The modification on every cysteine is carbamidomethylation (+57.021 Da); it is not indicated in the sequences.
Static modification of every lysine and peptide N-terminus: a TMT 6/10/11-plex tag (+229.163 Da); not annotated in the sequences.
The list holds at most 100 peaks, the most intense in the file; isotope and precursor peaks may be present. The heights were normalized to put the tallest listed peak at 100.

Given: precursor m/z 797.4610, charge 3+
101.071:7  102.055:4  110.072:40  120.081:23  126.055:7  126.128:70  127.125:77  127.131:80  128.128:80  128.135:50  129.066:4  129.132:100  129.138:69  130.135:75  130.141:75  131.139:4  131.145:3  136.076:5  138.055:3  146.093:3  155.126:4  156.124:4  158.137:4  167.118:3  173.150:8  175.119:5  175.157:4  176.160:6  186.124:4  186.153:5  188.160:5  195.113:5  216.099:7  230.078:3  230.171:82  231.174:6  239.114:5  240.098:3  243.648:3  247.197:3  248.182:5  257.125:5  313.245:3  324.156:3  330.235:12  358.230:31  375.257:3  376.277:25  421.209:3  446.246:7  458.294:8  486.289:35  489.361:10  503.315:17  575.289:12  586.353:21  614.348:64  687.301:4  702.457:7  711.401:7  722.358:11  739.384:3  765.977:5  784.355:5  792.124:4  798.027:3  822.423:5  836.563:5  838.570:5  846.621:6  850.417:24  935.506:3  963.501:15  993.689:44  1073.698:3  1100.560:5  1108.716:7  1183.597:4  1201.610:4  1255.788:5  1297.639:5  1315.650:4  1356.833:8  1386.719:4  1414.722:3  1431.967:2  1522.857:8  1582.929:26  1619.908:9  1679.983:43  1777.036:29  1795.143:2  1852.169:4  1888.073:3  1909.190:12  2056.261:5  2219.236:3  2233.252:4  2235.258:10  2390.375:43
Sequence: QQQPPPETFDFKIK
Est. probability: 99%
Mods: only the fixed ones; Cleavages seen: 12 of 13; Source protein: Dynactin subunit 1 (DCTN1, Q14203); Organism: Homo sapiens
Fragment ions: Q immonium = 101.071, E immonium = 102.055, F immonium = 120.081, reporter ion = 126.128, reporter ion = 127.125, reporter ion = 127.131, reporter ion = 128.128, reporter ion = 128.135, reporter ion = 129.132, reporter ion = 129.138, reporter ion = 130.135, reporter ion = 130.141, reporter ion = 131.139, reporter ion = 131.145, int PP-CO = 167.118, int PP = 195.113, intact tag = 230.171, intact tag isotope = 231.174, int QQ = 257.125, int PPE = 324.156, a1 = 330.235, b1 = 358.230, y1 = 376.277, int PPPE = 421.209, a2 = 458.294, b2 = 486.289, y2 = 489.361, a3 = 586.353, b3 = 614.348, int PPETFD = 687.301, b4 = 711.401, y3 = 846.621, y4 = 993.689, y5 = 1108.716, y6 = 1255.788, y7 = 1356.833, y9 = 1582.929, y10 = 1679.983, y11 = 1777.036, y12-NH3 = 1888.073, prec = 2390.375

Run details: Source species: Homo sapiens. Sample details: strain: iPSC line with NKX2-1 GFP and SFTPC tdTomato reporters; material: iPSC-derived alveolar epithelial type 2 cells; genotype: doxycycline-inducible KRAS G12D in AAVS1; extract: whole proteome; tmt mix: doxycycline vs vehicle. The digestion used trypsin. The mass spectrometer used for acquisition was Q Exactive HF-X. Fragments with a clear isotope pattern were recalculated as singly charged ions.